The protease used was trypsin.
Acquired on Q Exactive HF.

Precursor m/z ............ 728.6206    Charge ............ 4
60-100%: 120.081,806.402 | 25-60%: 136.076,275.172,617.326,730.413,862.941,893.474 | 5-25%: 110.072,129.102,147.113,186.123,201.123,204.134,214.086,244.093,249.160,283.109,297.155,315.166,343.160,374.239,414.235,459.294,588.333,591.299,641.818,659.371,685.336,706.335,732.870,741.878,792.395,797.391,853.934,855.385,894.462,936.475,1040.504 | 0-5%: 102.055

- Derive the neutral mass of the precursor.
  Mass (neutral) 2910.453 Da, computed as (m/z − 1.00728) × 4.

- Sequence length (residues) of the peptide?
  The peptide is 26 residues long.

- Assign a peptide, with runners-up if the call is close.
  - VTNVKDGTTHQTSLELFM(+15.99)YLNEVAGK (0.99)

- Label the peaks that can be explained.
  imm(E) = 102.06, imm(H) = 110.07, imm(F) = 120.08, y1-H2O = 129.10, imm(Y) = 136.08, y1 = 147.11, y2-H2O = 186.12, b2 = 201.12, y2 = 204.13, NE internal = 244.09, y3 = 275.17, b3-H2O = 297.16, b3 = 315.17, NEV internal = 343.16, y4 = 374.24, b4 = 414.24, b11(2+) = 591.30, y6 = 617.33, b12(2+) = 641.82, b13(2+) = 685.34, y7 = 730.41, b14-H2O(2+) = 732.87, b14(2+) = 741.88, b15-H2O(2+) = 797.39, b15(2+) = 806.40, b16-H2O(2+) = 853.93, b16(2+) = 862.94, y8 = 893.47, b17(2+) = 936.48, y9 = 1040.50

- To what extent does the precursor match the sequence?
  The calculated m/z comes out at 728.6181, for an error of +3.4 ppm.

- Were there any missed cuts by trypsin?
  1, located after K5.

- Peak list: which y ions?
  y1, y2, y3, y4, y6, y7, y8 and y9.

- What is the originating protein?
  Argininosuccinate synthase (ASS1, P00966), residues 235 to 260.